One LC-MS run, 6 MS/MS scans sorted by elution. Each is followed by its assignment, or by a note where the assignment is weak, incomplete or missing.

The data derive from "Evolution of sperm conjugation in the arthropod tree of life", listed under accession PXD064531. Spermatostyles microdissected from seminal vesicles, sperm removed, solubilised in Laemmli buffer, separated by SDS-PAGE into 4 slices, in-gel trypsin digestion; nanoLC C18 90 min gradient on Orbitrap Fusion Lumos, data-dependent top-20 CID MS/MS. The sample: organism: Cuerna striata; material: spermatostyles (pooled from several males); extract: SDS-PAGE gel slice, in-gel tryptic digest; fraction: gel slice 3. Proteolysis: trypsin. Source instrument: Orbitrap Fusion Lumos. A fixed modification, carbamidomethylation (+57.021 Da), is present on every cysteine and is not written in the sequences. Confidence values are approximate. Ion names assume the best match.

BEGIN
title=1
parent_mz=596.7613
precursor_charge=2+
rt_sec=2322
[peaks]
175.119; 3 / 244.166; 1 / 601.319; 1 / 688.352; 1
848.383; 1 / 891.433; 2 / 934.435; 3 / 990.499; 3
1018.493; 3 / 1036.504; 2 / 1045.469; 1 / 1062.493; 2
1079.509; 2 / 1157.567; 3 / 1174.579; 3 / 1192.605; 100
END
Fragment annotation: y5+ (601.319), y6+ (688.352), y7+ (848.383)
First choice: ADSACSPLDEK
ID confidence: good
Precursor mass error: +0.2 ppm | Bond coverage: 3 of 10

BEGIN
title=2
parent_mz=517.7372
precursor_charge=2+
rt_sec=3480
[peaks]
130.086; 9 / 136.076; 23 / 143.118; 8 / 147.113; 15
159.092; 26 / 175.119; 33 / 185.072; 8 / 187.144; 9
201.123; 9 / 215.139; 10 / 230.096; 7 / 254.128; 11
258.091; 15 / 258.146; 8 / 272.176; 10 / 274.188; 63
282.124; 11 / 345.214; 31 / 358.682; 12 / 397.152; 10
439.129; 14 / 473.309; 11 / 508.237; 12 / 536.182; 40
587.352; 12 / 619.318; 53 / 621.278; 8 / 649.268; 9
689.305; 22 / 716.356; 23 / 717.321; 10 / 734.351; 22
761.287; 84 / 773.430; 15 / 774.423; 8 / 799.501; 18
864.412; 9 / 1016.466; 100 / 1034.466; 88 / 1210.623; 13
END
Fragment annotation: y1+ (175.119), y2+ (274.188), y6+ (734.351), b6+ (761.287), y6-NH3+ (717.321), parent+ (1034.466), Imm-W (159.092)
First choice: NWPEPDVR, carrying a sodium ion in place of a proton (+21.982 Da) at an undetermined site
ID confidence: speculative

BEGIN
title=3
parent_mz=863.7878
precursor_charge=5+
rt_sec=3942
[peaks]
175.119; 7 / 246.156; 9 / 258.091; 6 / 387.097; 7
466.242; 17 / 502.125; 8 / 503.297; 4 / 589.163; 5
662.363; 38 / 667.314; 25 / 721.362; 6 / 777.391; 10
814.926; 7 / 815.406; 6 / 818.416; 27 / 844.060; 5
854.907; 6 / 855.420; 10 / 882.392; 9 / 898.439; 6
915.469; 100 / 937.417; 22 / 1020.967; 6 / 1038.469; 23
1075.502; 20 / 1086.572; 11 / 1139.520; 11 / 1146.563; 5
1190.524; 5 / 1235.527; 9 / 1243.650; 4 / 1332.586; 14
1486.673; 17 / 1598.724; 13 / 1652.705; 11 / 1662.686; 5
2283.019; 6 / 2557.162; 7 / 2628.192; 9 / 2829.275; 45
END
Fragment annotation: nothing assigned
First choice: no reliable match

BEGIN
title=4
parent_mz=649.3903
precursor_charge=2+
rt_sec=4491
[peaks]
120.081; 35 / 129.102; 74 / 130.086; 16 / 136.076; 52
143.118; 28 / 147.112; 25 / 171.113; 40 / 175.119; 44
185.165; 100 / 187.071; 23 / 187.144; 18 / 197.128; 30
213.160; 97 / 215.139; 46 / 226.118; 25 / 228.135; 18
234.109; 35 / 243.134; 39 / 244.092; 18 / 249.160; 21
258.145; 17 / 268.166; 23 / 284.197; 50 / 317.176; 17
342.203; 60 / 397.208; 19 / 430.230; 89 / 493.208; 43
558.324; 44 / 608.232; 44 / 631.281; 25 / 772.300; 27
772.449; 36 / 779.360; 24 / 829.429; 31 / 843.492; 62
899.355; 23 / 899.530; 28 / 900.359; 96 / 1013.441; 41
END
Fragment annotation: y2+ (234.109), y4+ (430.230), y5+ (558.324), y7+ (772.449), y8+ (843.492), b2+ (213.160), b3+ (342.203), a2+ (185.165)
First choice: VLEIATIKPVTN
ID confidence: firm
Precursor mass error: +0.6 ppm | Bond coverage: 7 of 11

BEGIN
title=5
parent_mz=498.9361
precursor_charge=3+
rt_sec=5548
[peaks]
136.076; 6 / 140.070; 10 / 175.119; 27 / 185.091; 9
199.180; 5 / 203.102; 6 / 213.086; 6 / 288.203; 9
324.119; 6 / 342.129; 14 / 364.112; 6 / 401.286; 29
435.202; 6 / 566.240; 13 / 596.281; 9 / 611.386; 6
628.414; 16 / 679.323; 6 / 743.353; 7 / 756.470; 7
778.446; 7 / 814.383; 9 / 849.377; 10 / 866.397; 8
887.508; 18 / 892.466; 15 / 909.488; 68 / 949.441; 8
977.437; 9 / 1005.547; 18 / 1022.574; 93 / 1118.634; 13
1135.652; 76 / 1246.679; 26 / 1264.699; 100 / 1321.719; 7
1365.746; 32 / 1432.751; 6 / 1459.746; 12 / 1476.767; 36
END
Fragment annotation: nothing assigned
First choice: no confident match

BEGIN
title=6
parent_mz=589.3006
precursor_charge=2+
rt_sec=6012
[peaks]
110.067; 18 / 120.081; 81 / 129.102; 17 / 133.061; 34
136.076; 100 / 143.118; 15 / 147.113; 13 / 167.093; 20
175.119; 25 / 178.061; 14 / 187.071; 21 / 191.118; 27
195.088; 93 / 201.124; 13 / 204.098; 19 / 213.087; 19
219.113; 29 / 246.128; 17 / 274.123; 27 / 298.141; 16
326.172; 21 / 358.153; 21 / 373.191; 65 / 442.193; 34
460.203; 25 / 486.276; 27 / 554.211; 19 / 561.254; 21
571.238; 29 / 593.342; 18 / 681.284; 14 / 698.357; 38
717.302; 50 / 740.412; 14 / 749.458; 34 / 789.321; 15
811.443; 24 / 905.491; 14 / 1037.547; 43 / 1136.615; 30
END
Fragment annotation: y1+ (133.061), y2+ (204.098), b2+ (274.123), b3+ (373.191), b4+ (486.276), b6+ (698.357), b7+ (811.443), y2-NH3+ (187.071), a2+ (246.128), int IPD (326.172), Imm-Y (136.076)
First choice: CLVIPDIYAN
ID confidence: firm
Precursor mass error: +1.5 ppm | Bond coverage: 7 of 9